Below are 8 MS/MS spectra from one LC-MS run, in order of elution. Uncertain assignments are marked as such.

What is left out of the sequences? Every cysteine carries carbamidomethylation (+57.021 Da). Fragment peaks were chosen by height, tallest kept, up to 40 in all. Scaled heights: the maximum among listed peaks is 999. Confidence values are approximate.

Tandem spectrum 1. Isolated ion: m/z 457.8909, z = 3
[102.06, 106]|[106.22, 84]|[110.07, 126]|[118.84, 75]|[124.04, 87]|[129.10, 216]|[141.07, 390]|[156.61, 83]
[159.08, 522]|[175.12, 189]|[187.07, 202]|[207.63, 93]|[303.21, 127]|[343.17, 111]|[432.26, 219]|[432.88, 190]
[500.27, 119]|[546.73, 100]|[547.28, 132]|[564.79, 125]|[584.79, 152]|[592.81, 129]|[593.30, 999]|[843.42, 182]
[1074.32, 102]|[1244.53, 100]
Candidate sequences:
  GEGERPAQN[Deamidated]EKR | almost certain, 99%
Protein's organism: Homo sapiens
Peak assignments:
[102.06, 106] <immonium E>|[106.22, 84] <n/a>|[110.07, 126] <n/a>|[118.84, 75] <n/a>|[124.04, 87] <n/a>|[129.10, 216] <n/a>|[141.07, 390] <n/a>|[156.61, 83] <n/a>
[159.08, 522] <a2>|[175.12, 189] <y1>|[187.07, 202] <b2>|[207.63, 93] <y3-H2O^2+>|[303.21, 127] <y2>|[343.17, 111] <internal GER>|[432.26, 219] <y3>|[432.88, 190] <n/a>
[500.27, 119] <y8^2+>|[546.73, 100] <n/a>|[547.28, 132] <y4>|[564.79, 125] <y9^2+>|[584.79, 152] <y10-NH3^2+>|[592.81, 129] <n/a>|[593.30, 999] <y10^2+>|[843.42, 182] <n/a>
[1074.32, 102] <n/a>|[1244.53, 100] <n/a>

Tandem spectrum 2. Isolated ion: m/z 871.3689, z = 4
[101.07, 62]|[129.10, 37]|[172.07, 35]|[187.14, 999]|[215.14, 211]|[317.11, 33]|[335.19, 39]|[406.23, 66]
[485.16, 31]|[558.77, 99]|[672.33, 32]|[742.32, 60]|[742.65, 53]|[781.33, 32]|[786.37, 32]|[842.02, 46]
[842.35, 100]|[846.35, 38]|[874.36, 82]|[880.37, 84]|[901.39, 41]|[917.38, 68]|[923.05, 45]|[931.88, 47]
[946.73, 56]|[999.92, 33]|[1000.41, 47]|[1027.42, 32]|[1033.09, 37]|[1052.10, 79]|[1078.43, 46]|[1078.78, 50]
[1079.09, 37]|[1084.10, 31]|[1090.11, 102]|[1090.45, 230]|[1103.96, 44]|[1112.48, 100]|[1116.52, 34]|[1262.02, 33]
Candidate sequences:
  TLN[Deamidated]GGSDAQDGNQPQHNGESNEDSKDNHEASTK | about even, 60%
  TLNGGSDAQDGNQPQHN[Deamidated]GESNEDSKDNHEASTK | less likely, 20%
  TLNGGSDAQDGN[Deamidated]QPQHNGESNEDSKDNHEASTK | less likely, 5%
These differ only in where the modification sits.
Protein's organism: Homo sapiens
Peak assignments, taking the likeliest candidate:
[101.07, 62] <immonium Q>|[129.10, 37] <y1-H2O>|[172.07, 35] <internal GN>|[187.14, 999] <a2>|[215.14, 211] <b2>|[317.11, 33] <internal N[Deamidated]GGS>|[335.19, 39] <y3>|[406.23, 66] <y4>
[485.16, 31] <n/a>|[558.77, 99] <y10^2+>|[672.33, 32] <y6>|[742.32, 60] <n/a>|[742.65, 53] <n/a>|[781.33, 32] <y14^2+>|[786.37, 32] <y7>|[842.02, 46] <n/a>
[842.35, 100] <n/a>|[846.35, 38] <n/a>|[874.36, 82] <y16^2+>|[880.37, 84] <n/a>|[901.39, 41] <y8>|[917.38, 68] <n/a>|[923.05, 45] <n/a>|[931.88, 47] <n/a>
[946.73, 56] <n/a>|[999.92, 33] <y18^2+>|[1000.41, 47] <n/a>|[1027.42, 32] <n/a>|[1033.09, 37] <n/a>|[1052.10, 79] <n/a>|[1078.43, 46] <n/a>|[1078.78, 50] <n/a>
[1079.09, 37] <b31^3+>|[1084.10, 31] <n/a>|[1090.11, 102] <y31^3+>|[1090.45, 230] <y31^3+ M+1>|[1103.96, 44] <y20-NH3^2+>|[1112.48, 100] <y20^2+>|[1116.52, 34] <y10>|[1262.02, 33] <y23^2+>

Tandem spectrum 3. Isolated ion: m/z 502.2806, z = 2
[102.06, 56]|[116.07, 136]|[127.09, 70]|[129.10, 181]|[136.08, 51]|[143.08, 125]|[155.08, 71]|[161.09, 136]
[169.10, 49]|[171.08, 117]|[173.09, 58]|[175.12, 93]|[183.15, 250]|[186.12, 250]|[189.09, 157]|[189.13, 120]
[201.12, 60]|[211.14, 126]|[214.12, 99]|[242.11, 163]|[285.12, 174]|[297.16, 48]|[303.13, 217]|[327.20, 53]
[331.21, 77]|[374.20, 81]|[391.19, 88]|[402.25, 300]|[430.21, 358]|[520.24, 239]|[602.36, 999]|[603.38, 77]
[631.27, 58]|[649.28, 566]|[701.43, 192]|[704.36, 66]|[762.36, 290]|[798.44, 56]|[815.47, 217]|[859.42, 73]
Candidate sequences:
  STNVTVAAAR[Methyl] | highly likely, 85%
Protein's organism: Homo sapiens
Peak assignments:
[102.06, 56] <n/a>|[116.07, 136] <n/a>|[127.09, 70] <n/a>|[129.10, 181] <n/a>|[136.08, 51] <n/a>|[143.08, 125] <internal AA>|[155.08, 71] <n/a>|[161.09, 136] <a2>
[169.10, 49] <n/a>|[171.08, 117] <b2-H2O>|[173.09, 58] <n/a>|[175.12, 93] <n/a>|[183.15, 250] <n/a>|[186.12, 250] <internal NV-CO>|[189.09, 157] <b2>|[189.13, 120] <y1>
[201.12, 60] <internal VT>|[211.14, 126] <n/a>|[214.12, 99] <internal NV>|[242.11, 163] <n/a>|[285.12, 174] <b3-H2O>|[297.16, 48] <n/a>|[303.13, 217] <b3>|[327.20, 53] <n/a>
[331.21, 77] <y3>|[374.20, 81] <n/a>|[391.19, 88] <n/a>|[402.25, 300] <y4>|[430.21, 358] <n/a>|[520.24, 239] <n/a>|[602.36, 999] <y6>|[603.38, 77] <n/a>
[631.27, 58] <n/a>|[649.28, 566] <n/a>|[701.43, 192] <y7>|[704.36, 66] <n/a>|[762.36, 290] <n/a>|[798.44, 56] <y8-NH3>|[815.47, 217] <y8>|[859.42, 73] <n/a>

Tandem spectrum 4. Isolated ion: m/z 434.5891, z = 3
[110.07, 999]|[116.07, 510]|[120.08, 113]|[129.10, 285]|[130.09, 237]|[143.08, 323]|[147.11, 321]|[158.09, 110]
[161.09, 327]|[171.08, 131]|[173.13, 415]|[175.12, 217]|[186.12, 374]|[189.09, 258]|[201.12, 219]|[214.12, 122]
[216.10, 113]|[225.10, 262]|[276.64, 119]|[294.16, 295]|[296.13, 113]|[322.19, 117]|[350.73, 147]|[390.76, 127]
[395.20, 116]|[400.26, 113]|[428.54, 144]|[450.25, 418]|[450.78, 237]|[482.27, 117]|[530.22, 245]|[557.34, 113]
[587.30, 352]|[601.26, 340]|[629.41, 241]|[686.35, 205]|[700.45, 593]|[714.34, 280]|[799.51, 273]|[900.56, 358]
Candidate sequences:
  STNVTVAAAR[Methyl]GIK | highly likely, 85%
Protein's organism: Homo sapiens
Peak assignments:
[110.07, 999] <n/a>|[116.07, 510] <n/a>|[120.08, 113] <n/a>|[129.10, 285] <y1-H2O>|[130.09, 237] <y1-NH3>|[143.08, 323] <n/a>|[147.11, 321] <y1>|[158.09, 110] <n/a>
[161.09, 327] <a2>|[171.08, 131] <b2-H2O>|[173.13, 415] <n/a>|[175.12, 217] <n/a>|[186.12, 374] <n/a>|[189.09, 258] <b2>|[201.12, 219] <n/a>|[214.12, 122] <internal AAA>
[216.10, 113] <n/a>|[225.10, 262] <n/a>|[276.64, 119] <n/a>|[294.16, 295] <n/a>|[296.13, 113] <n/a>|[322.19, 117] <n/a>|[350.73, 147] <y7^2+>|[390.76, 127] <n/a>
[395.20, 116] <n/a>|[400.26, 113] <y8^2+>|[428.54, 144] <n/a>|[450.25, 418] <n/a>|[450.78, 237] <y9^2+>|[482.27, 117] <n/a>|[530.22, 245] <n/a>|[557.34, 113] <y11^2+>
[587.30, 352] <n/a>|[601.26, 340] <n/a>|[629.41, 241] <y6>|[686.35, 205] <n/a>|[700.45, 593] <y7>|[714.34, 280] <n/a>|[799.51, 273] <y8>|[900.56, 358] <y9>

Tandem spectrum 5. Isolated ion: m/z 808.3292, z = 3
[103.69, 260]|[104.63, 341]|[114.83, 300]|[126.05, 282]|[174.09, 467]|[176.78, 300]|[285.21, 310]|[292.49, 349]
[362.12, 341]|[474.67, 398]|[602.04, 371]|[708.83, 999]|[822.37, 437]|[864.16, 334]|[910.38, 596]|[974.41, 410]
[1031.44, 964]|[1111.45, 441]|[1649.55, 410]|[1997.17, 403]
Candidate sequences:
  NSCNQCNEPRPEDSRPSGGDF | highly likely, 90%
Protein's organism: Homo sapiens; Peptide ends: one end was not made by the enzyme
Peak assignments:
[103.69, 260] <n/a>|[104.63, 341] <n/a>|[114.83, 300] <n/a>|[126.05, 282] <n/a>|[174.09, 467] <a2>|[176.78, 300] <n/a>|[285.21, 310] <n/a>|[292.49, 349] <n/a>
[362.12, 341] <b3>|[474.67, 398] <n/a>|[602.04, 371] <n/a>|[708.83, 999] <y13^2+>|[822.37, 437] <y8>|[864.16, 334] <n/a>|[910.38, 596] <y16^2+>|[974.41, 410] <y17^2+>
[1031.44, 964] <y18^2+>|[1111.45, 441] <y19^2+>|[1649.55, 410] <n/a>|[1997.17, 403] <n/a>

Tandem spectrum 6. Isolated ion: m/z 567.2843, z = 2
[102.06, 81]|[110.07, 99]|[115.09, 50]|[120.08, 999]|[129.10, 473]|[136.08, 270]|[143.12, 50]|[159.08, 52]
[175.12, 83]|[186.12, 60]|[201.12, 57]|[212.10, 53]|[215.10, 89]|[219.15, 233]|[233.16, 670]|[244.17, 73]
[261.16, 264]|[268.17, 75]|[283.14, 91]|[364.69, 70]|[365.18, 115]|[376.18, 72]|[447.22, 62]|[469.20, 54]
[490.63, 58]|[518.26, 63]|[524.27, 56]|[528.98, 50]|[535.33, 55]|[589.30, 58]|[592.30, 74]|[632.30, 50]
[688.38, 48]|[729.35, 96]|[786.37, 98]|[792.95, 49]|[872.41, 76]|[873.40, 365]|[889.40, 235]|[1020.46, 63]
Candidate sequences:
  LFSGPNAANN[Deamidated]K | more likely than not, 70%
  LFSGPNAAN[Deamidated]NK | less likely, 25%
These differ only in where the modification sits.
Protein's organism: Homo sapiens
Peak assignments, taking the likeliest candidate:
[102.06, 81] <n/a>|[110.07, 99] <n/a>|[115.09, 50] <n/a>|[120.08, 999] <immonium F>|[129.10, 473] <y1-H2O>|[136.08, 270] <n/a>|[143.12, 50] <n/a>|[159.08, 52] <n/a>
[175.12, 83] <n/a>|[186.12, 60] <n/a>|[201.12, 57] <n/a>|[212.10, 53] <internal PN>|[215.10, 89] <n/a>|[219.15, 233] <n/a>|[233.16, 670] <a2>|[244.17, 73] <n/a>
[261.16, 264] <b2>|[268.17, 75] <n/a>|[283.14, 91] <n/a>|[364.69, 70] <n/a>|[365.18, 115] <y7^2+>|[376.18, 72] <y3>|[447.22, 62] <y4>|[469.20, 54] <n/a>
[490.63, 58] <n/a>|[518.26, 63] <y5>|[524.27, 56] <n/a>|[528.98, 50] <n/a>|[535.33, 55] <n/a>|[589.30, 58] <n/a>|[592.30, 74] <n/a>|[632.30, 50] <y6>
[688.38, 48] <n/a>|[729.35, 96] <y7>|[786.37, 98] <y8>|[792.95, 49] <n/a>|[872.41, 76] <b9>|[873.40, 365] <y9>|[889.40, 235] <n/a>|[1020.46, 63] <y10>

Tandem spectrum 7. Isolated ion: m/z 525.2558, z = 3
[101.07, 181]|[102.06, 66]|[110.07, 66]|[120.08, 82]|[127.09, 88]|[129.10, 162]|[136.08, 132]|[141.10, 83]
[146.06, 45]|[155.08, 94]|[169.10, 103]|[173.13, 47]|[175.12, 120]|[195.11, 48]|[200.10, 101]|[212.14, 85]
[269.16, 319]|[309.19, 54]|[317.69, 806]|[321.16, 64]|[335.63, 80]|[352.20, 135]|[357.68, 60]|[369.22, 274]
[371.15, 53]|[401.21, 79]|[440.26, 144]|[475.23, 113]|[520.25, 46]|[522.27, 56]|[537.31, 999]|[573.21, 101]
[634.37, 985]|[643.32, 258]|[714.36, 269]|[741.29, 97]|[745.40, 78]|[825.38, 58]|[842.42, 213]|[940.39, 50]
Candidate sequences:
  GPPS[Phospho]PGPAAQPPAPPR | highly likely, 95%
Protein's organism: Homo sapiens
Peak assignments:
[101.07, 181] <immonium Q>|[102.06, 66] <n/a>|[110.07, 66] <n/a>|[120.08, 82] <n/a>|[127.09, 88] <a2>|[129.10, 162] <n/a>|[136.08, 132] <n/a>|[141.10, 83] <internal PA-CO>
[146.06, 45] <n/a>|[155.08, 94] <b2>|[169.10, 103] <internal PA>|[173.13, 47] <n/a>|[175.12, 120] <y1>|[195.11, 48] <internal PP>|[200.10, 101] <internal AQ>|[212.14, 85] <n/a>
[269.16, 319] <y5^2+>|[309.19, 54] <n/a>|[317.69, 806] <y6^2+>|[321.16, 64] <b4-H3PO4>|[335.63, 80] <n/a>|[352.20, 135] <y3-NH3>|[357.68, 60] <n/a>|[369.22, 274] <y3>
[371.15, 53] <n/a>|[401.21, 79] <n/a>|[440.26, 144] <y4>|[475.23, 113] <b6-H3PO4>|[520.25, 46] <n/a>|[522.27, 56] <internal PGPAAQ>|[537.31, 999] <y5>|[573.21, 101] <b6>
[634.37, 985] <y6>|[643.32, 258] <b8-H3PO4>|[714.36, 269] <b9-H3PO4>|[741.29, 97] <b8>|[745.40, 78] <y7-NH3>|[825.38, 58] <n/a>|[842.42, 213] <b10-H3PO4>|[940.39, 50] <b10>

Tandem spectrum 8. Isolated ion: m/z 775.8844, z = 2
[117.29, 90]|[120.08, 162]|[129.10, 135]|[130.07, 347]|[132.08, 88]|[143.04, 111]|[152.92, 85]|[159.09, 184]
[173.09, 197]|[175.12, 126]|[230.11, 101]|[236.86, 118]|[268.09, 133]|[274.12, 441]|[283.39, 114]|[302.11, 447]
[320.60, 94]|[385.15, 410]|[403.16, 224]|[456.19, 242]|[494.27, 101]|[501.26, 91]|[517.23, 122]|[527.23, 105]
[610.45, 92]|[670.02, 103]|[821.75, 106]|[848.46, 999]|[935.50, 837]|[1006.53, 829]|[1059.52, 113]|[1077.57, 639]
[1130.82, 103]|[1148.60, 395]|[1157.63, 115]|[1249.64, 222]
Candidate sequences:
  N[Deamidated]WTAAASPSAVFATR | highly likely, 90%
Protein's organism: Homo sapiens
Peak assignments:
[117.29, 90] <n/a>|[120.08, 162] <immonium F>|[129.10, 135] <n/a>|[130.07, 347] <n/a>|[132.08, 88] <n/a>|[143.04, 111] <n/a>|[152.92, 85] <n/a>|[159.09, 184] <immonium W>
[173.09, 197] <internal TA>|[175.12, 126] <y1>|[230.11, 101] <n/a>|[236.86, 118] <n/a>|[268.09, 133] <n/a>|[274.12, 441] <a2>|[283.39, 114] <n/a>|[302.11, 447] <b2>
[320.60, 94] <n/a>|[385.15, 410] <b3-H2O>|[403.16, 224] <b3>|[456.19, 242] <b4-H2O>|[494.27, 101] <y4>|[501.26, 91] <n/a>|[517.23, 122] <n/a>|[527.23, 105] <b5-H2O>
[610.45, 92] <n/a>|[670.02, 103] <n/a>|[821.75, 106] <n/a>|[848.46, 999] <y8>|[935.50, 837] <y9>|[1006.53, 829] <y10>|[1059.52, 113] <n/a>|[1077.57, 639] <y11>
[1130.82, 103] <n/a>|[1148.60, 395] <y12>|[1157.63, 115] <n/a>|[1249.64, 222] <y13>

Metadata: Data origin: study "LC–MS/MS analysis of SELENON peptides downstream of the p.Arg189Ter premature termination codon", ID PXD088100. The biological source of the sample is Homo sapiens. The sample: strain: HEK293; material: cultured cells; genotype: expressing wild-type SELENON (FLAG-tagged); treatment: sodium selenite; dose: 1 µM; extract: whole-cell lysate, gel-separated. The proteins underwent trypsin digestion. The measurements used Q Exactive as the mass spectrometer and HCD for fragmentation.